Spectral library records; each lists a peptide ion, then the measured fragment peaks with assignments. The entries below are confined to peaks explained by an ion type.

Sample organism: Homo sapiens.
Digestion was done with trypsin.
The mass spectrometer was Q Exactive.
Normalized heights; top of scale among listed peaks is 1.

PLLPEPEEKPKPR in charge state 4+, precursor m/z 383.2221
102.06 (I=1.00)[E immonium] 211.14 (I=0.49)[b2] 249.16 (I=0.16)[y4 2+] 324.23 (I=0.35)[b3] 327.52 (I=0.25)[y8 3+]
421.28 (I=0.25)[b4] 433.24 (I=0.22)[y7-H2O 2+] 442.25 (I=0.14)[y7 2+] 490.78 (I=0.43)[y8 2+] 497.32 (I=0.67)[y4]
546.30 (I=0.14)[y9-H2O 2+] 625.41 (I=0.12)[y5] 754.46 (I=0.16)[y6] 883.50 (I=0.11)[y7]
Confidence: very strong